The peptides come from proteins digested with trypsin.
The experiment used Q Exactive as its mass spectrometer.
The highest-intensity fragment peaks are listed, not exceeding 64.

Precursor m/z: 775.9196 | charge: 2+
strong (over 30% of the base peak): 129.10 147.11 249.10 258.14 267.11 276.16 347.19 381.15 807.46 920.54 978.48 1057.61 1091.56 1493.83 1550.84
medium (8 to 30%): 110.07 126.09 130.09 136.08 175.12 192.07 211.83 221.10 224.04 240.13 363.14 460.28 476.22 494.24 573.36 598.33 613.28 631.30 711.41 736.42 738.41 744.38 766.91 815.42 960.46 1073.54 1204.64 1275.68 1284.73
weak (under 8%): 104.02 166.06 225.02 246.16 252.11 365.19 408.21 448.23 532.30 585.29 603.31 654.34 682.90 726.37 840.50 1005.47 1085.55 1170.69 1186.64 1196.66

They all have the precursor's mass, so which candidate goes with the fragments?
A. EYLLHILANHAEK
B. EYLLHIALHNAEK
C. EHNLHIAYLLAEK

Option: C; peptide: EHNLHIAYLLAEK.

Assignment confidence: very strong, 99%
Peak labels:
  110.07 immonium H
  129.10 y1-18
  130.09 y1-17
  136.08 immonium Y
  147.11 y1
  249.10 b2-18
  252.11 internal HN
  258.14 y2-18
  267.11 b2
  276.16 y2
  347.19 y3
  363.14 b3-18
  365.19 internal HNL
  381.15 b3
  408.21 b7^2
  460.28 y4
  476.22 b4-18
  494.24 b4
  573.36 y5
  613.28 b5-18
  631.30 b5
  711.41 y12^2
  726.37 b6-18
  736.42 y6
  744.38 b6
  766.91 parent-18^2
  807.46 y7
  815.42 b7
  920.54 y8
  960.46 b8-18
  978.48 b8
  1057.61 y9
  1091.56 b9
  1170.69 y10
  1186.64 b10-18
  1204.64 b10
  1275.68 b11
  1284.73 y11
  1550.84 parent